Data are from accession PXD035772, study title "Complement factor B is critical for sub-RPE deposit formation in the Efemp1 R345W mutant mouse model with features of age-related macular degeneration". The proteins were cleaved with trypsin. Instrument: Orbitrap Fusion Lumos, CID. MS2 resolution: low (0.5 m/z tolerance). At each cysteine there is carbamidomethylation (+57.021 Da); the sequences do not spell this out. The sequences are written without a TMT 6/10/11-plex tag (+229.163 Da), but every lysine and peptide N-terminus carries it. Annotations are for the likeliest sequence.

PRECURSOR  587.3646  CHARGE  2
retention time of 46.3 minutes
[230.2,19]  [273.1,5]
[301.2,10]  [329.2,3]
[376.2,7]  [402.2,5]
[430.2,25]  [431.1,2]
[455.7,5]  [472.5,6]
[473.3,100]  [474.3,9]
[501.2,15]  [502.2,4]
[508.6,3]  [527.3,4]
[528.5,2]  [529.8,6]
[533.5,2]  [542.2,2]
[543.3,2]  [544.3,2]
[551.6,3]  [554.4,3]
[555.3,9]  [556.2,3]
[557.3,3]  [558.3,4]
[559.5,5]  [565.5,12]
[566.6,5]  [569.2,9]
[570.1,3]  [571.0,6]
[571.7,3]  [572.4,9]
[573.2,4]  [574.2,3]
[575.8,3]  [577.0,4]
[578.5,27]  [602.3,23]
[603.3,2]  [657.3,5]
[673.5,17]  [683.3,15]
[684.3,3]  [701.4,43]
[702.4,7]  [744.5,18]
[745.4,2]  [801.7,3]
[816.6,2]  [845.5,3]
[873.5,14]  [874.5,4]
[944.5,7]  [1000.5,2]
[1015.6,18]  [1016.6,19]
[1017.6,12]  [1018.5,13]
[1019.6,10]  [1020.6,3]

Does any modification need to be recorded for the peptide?
No modifications to list.

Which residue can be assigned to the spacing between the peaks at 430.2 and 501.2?
The spacing of 71.0 matches alanine (A), whose residue mass is 71.0.

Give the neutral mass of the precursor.
1172.715 Da; that is (m/z − 1.00728) times 2.

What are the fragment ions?
y(2) = 473.3, b(5) = 701.4, prec-H2O^2 = 578.5, b(2) = 430.2, b(4) = 602.3, y(5) = 744.5, y(4) = 673.5, b(3) = 501.2, b(5)-H2O = 683.3, y(6) = 873.5, b(1) = 301.2, y(3) = 572.4, y(3)-NH3 = 555.3, y(2) 13C = 474.3, b(5) 13C = 702.4, y(1) = 376.2, a(1) = 273.1, a(2) = 402.2, y(3) 13C = 573.2, y(6) 13C = 874.5, b(3) 13C = 502.2, y(3)-NH3 13C = 556.2, b(5)-H2O 13C = 684.3, y(3)-H2O = 554.4, y(5) 13C = 745.4, b(2) 13C = 431.1, b(4) 13C = 603.3

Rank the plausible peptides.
{"AEATVPK": "firm"}

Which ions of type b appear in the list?
b1, b2, b3, b4 and b5.

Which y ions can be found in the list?
y1, y2, y3, y4, y5 and y6.